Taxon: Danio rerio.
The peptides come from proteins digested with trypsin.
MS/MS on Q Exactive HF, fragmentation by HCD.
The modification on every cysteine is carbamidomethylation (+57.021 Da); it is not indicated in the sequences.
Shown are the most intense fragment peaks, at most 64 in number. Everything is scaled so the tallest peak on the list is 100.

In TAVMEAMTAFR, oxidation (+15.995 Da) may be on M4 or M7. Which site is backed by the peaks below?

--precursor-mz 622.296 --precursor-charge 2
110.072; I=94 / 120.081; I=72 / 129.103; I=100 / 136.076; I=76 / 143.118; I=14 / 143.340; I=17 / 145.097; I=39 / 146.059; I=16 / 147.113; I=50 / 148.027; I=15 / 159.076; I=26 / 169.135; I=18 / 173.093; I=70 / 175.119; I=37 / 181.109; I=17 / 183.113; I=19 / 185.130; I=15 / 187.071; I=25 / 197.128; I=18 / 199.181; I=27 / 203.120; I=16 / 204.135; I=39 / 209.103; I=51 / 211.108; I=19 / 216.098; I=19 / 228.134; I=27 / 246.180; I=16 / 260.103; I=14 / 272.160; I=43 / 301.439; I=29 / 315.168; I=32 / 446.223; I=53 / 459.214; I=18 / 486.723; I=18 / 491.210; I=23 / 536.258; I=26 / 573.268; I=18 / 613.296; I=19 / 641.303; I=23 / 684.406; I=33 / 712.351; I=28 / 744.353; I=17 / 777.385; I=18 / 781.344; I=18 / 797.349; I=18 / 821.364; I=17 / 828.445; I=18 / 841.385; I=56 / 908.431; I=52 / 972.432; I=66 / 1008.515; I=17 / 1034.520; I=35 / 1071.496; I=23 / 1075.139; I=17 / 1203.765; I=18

The peptide is TAVMEAM(ox)TAFR, with the modification on M7. ion(s): y5 at 641.303, y6 at 712.351 and y7 at 841.385 | fits: M7 | does not fit: M4.

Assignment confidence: 0.99
Peak assignments: 175.119 -> y1 +R; 641.303 -> y5; 712.351 -> y6 +A; 841.385 -> y7 +E; 972.432 -> y8 +M; 486.723 -> y8^2+; 1071.496 -> y9 +V; 536.258 -> y9^2+; 173.093 -> b2 +TA; 272.160 -> b3 +V; 777.385 -> y7-CH4SO; 908.431 -> y8-CH4SO; 145.097 -> a2; 613.296 -> precursor-H2O^2+; 120.081 -> imm(F)